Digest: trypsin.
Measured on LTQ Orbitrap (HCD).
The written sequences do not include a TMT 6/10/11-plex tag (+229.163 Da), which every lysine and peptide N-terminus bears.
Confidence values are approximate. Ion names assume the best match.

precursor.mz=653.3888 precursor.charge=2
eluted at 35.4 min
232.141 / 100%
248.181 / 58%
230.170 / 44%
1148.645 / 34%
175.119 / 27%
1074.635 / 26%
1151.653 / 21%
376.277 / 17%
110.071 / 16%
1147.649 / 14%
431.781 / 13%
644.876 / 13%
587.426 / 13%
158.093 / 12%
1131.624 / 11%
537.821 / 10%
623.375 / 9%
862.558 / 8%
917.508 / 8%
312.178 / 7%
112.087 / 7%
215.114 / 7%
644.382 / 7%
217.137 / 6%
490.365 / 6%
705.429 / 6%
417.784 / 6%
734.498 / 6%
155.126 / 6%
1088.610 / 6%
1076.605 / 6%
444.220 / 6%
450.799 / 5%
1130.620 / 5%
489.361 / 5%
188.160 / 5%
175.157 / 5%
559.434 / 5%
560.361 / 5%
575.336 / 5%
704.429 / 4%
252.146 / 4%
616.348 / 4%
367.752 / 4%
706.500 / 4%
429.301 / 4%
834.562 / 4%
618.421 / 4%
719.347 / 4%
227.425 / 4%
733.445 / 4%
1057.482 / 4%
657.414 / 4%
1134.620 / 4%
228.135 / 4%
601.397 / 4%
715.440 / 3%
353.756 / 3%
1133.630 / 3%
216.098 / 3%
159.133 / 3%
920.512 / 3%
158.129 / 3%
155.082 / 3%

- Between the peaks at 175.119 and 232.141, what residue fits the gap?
  The interval measures 57.022 and matches glycine (G), residue mass 57.021.

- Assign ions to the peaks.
    175.119 y1 +R
  232.141 y2 +G
  444.220 y4 +PD
  719.347 y6 +FQ
  587.426 b1 +K
  734.498 b2 +F
  862.558 b3 +Q
  1074.635 b5 +PD
  537.821 b5 2+
  158.093 y1-NH3
  215.114 y2-NH3
  559.434 a1
  706.500 a2
  834.562 a3
  644.382 precursor-H2O 2+
  644.876 precursor-NH3 2+
  112.087 Imm-R-NH3
  230.170 cleaved tag

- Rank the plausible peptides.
  KFQPDGR
ID confidence: 0.90